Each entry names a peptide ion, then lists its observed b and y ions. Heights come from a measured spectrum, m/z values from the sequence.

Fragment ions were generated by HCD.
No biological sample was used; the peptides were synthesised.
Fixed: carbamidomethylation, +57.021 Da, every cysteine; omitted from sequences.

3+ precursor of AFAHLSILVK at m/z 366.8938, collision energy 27
147.113 = 519 = y1+
180.136 = 10 = y3++
214.108 = 10 = b4++
219.113 = 130 = b2+
246.181 = 310 = y2+
359.265 = 180 = y3+
405.266 = 999 = y7++
427.209 = 50 = b4+
440.784 = 609 = y8++
472.349 = 80 = y4+
514.319 = 330 = y9++
540.293 = 30 = b5+
559.381 = 310 = y5+
627.325 = 60 = b6+
672.465 = 509 = y6+
740.409 = 20 = b7+
809.524 = 90 = y7+
853.493 = 10 = b8+
880.561 = 20 = y8+

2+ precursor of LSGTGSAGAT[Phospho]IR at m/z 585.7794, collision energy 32
175.119 = 719 = y1+
201.123 = 999 = b2+
258.145 = 170 = b3+
288.203 = 719 = y2+
359.193 = 170 = b4+
597.276 = 689 = y5+
668.313 = 450 = y6+
755.345 = 400 = y7+
812.366 = 789 = y8+
970.435 = 599 = y10+
1057.467 = 290 = y11+

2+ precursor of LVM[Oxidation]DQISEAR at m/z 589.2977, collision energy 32
175.119 = 150 = y1+
213.160 = 500 = b2+
246.156 = 400 = y2+
360.195 = 150 = b3+
375.199 = 130 = y3+
462.231 = 849 = y4+
475.222 = 100 = b4+
483.221 = 260 = y8++
532.756 = 130 = y9++
575.315 = 599 = y5+
603.281 = 100 = b5+
703.373 = 509 = y6+
716.365 = 20 = b6+
818.400 = 999 = y7+
965.436 = 979 = y8+
1064.504 = 70 = y9+

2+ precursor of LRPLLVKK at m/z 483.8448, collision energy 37
147.113 = 569 = y1+
270.192 = 280 = b2+
275.208 = 350 = y2+
480.329 = 310 = b4+
593.413 = 999 = b5+
692.482 = 599 = b6+
697.497 = 110 = y6+
820.577 = 519 = b7+

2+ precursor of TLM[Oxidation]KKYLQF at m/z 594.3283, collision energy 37
166.086 = 829 = y1+
215.139 = 999 = b2+
294.145 = 310 = y2+
362.174 = 170 = b3+
407.229 = 80 = y3+
447.760 = 100 = b7++
487.262 = 170 = y7++
490.269 = 50 = b4+
543.804 = 80 = y8++
570.292 = 70 = y4+
618.364 = 130 = b5+
698.387 = 390 = y5+
781.428 = 210 = b6+
826.482 = 490 = y6+
894.512 = 110 = b7+
973.518 = 280 = y7+

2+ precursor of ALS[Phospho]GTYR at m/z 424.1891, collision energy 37
175.119 = 999 = y1+
185.128 = 210 = b2+
338.182 = 200 = y2+
439.230 = 130 = y3+
496.251 = 579 = y4+
663.250 = 50 = y5+

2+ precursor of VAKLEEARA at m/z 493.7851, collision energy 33
171.113 = 90 = b2+
246.156 = 20 = y2+
299.208 = 50 = b3+
317.193 = 170 = y3+
408.732 = 649 = y7++
412.292 = 130 = b4+
444.251 = 340 = y8++
446.236 = 160 = y4+
449.261 = 20 = b8++
541.334 = 10 = b5+
575.278 = 609 = y5+
670.377 = 10 = b6+
688.362 = 999 = y6+
816.457 = 290 = y7+
887.495 = 110 = y8+

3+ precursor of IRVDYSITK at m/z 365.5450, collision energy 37
147.113 = 320 = y1+
242.648 = 10 = b4++
248.160 = 579 = y2+
270.192 = 240 = b2+
361.245 = 70 = y3+
369.261 = 60 = b3+
448.277 = 110 = y4+
484.288 = 999 = b4+
611.340 = 10 = y5+
647.351 = 60 = b5+
734.383 = 30 = b6+

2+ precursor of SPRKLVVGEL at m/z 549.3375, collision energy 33
132.102 = 387 = y1+
261.145 = 97 = y2+
318.166 = 161 = y3+
341.224 = 161 = b6++
390.758 = 226 = b7++
417.234 = 129 = y4+
419.269 = 97 = b8++
469.288 = 129 = b4+
483.790 = 483 = b9++
505.821 = 32 = y9++
582.372 = 322 = b5+
681.441 = 999 = b6+
780.509 = 774 = b7+
837.531 = 354 = b8+
966.573 = 322 = b9+

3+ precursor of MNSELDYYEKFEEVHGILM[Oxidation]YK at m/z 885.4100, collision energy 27
147.113 = 140 = y1+
246.091 = 430 = b2+
310.176 = 40 = y2+
333.123 = 140 = b3+
439.234 = 270 = y7++
462.165 = 180 = b4+
488.768 = 150 = y8++
553.289 = 50 = y9++
570.296 = 120 = y4+
575.249 = 80 = b5+
683.380 = 50 = y5+
690.276 = 60 = b6+
691.345 = 60 = y11++
740.401 = 410 = y6+
755.392 = 190 = y12++
819.913 = 180 = y13++
839.851 = 70 = b13++
877.460 = 370 = y7+
901.445 = 380 = y14++
957.914 = 160 = b15++
982.977 = 669 = y15++
1040.490 = 919 = y16++
1042.967 = 60 = b17++
1097.032 = 779 = y17++
1105.571 = 60 = y9+
1161.554 = 250 = y18++
1205.070 = 999 = y19++
1262.091 = 350 = y20++

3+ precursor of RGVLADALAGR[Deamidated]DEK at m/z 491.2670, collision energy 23
147.113 = 10 = y1+
249.163 = 20 = b5++
276.155 = 50 = y2+
303.148 = 10 = y5++
306.677 = 40 = b6++
313.198 = 10 = b3+
338.667 = 90 = y6++
342.195 = 190 = b7++
391.182 = 70 = y3+
395.209 = 70 = y7++
398.737 = 110 = b8++
426.282 = 70 = b4+
434.256 = 40 = b9++
497.319 = 60 = b5+
548.267 = 20 = y4+
605.289 = 480 = y5+
612.346 = 360 = b6+
676.326 = 669 = y6+
683.383 = 999 = b7+
789.410 = 90 = y7+
796.468 = 250 = b8+
860.447 = 10 = y8+
867.505 = 20 = b9+

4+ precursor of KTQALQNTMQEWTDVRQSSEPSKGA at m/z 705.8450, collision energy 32
147.076 = 71 = y2+
230.150 = 71 = b2+
271.668 = 18 = b5++
275.171 = 482 = y3+
335.698 = 89 = b6++
358.208 = 125 = b3+
362.203 = 125 = y4+
392.719 = 125 = b7++
429.246 = 339 = b4+
443.243 = 713 = b8++
459.256 = 999 = y5+
508.763 = 71 = b9++
523.765 = 71 = y10++
542.330 = 464 = b5+
572.793 = 36 = b10++
573.299 = 571 = y11++
630.813 = 285 = y12++
637.314 = 125 = b11++
670.388 = 392 = b6+
675.331 = 89 = y7+
681.336 = 660 = y13++
774.376 = 678 = y14++
784.431 = 321 = b7+
838.897 = 553 = y15++
885.479 = 428 = b8+
902.927 = 500 = y16++
968.447 = 143 = y17++
1016.519 = 161 = b9+
1018.971 = 36 = y18++
1046.522 = 54 = y10+
1075.992 = 36 = y19++
1144.578 = 36 = b10+
1145.591 = 71 = y11+
1273.620 = 54 = b11+